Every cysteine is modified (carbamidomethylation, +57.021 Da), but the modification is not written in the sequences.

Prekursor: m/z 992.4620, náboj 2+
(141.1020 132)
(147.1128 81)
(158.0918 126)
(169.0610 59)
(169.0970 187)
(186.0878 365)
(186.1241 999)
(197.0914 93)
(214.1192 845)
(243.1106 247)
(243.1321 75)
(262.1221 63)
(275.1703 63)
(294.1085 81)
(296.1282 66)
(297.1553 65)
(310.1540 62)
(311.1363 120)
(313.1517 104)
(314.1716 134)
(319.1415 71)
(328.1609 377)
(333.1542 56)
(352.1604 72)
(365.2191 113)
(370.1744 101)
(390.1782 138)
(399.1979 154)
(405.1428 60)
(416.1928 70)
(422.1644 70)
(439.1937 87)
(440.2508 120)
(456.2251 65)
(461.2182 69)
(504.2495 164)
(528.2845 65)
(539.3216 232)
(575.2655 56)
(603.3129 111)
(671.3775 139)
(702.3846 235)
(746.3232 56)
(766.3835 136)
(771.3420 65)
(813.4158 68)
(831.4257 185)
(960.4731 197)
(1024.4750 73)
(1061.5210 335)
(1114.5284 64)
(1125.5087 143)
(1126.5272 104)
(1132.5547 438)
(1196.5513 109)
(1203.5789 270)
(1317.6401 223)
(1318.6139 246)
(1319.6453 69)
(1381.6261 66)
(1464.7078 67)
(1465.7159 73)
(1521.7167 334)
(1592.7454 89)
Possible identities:
- NVNAGFNAATEEYVD[Dehydrated]M[Oxidation]IK, 90%
Mods: dehydration on D15 and oxidation on M16
Theoretical neutral mass: 1982.9044 Da
Explained intensity: 67%
Bonds covered: 11 of 17
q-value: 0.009
Source protein: Chaperonin GroEL (groEL, A0A0K2G9S5)
Residues: 472-489
Species: Nitrospira moscoviensis
Order taken from the database: N1-V2, F6-A8, D15-I17
Identified fragments:
* 147.1128 = y1+ +K
* 504.2495 = y4+ +D[Dehydrated]M[Oxidation]I
* 603.3129 = y5+ +V
* 766.3835 = y6+ +Y
* 1024.4750 = y8+ +EE
* 1125.5087 = y9+ +T
* 1196.5513 = y10+ +A
* 214.1192 = b2+ +NV
* 328.1609 = b3+ +N
* 399.1979 = b4+ +A
* 456.2251 = b5+ +G
* 1381.6261 = b13+
* 440.2508 = y4-CH4SO+
* 539.3216 = y5-CH4SO+
* 702.3846 = y6-CH4SO+
* 831.4257 = y7-CH4SO+
* 960.4731 = y8-CH4SO+
* 1061.5210 = y9-CH4SO+
* 1132.5547 = y10-CH4SO+
* 1317.6401 = y12-CH4SO+
* 1464.7078 = y13-CH4SO+
* 1521.7167 = y14-CH4SO+
* 197.0914 = b2-NH3+
* 310.1540 = b3-H2O+
* 311.1363 = b3-NH3+
* 439.1937 = b5-NH3+
* 771.3420 = b8-NH3+
* 186.1241 = a2+
* 243.1106 = int NAG
* 319.1415 = int GFN
* 333.1542 = int FNA
* 390.1782 = int NAGF
* 1465.7159 = y13-CH4SO+ isotope

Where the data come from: Organism of origin: Nitrospira moscoviensis. Experimental condition: strain: M-1; genome: NZ_CP011801.1; material: cells; medium: NOB mineral salts medium with nitrite; setting: membrane bioreactor, steady state; extract: membrane protein fraction (DDM solubilised). The proteins were cleaved with trypsin. The instrument used was Q Exactive.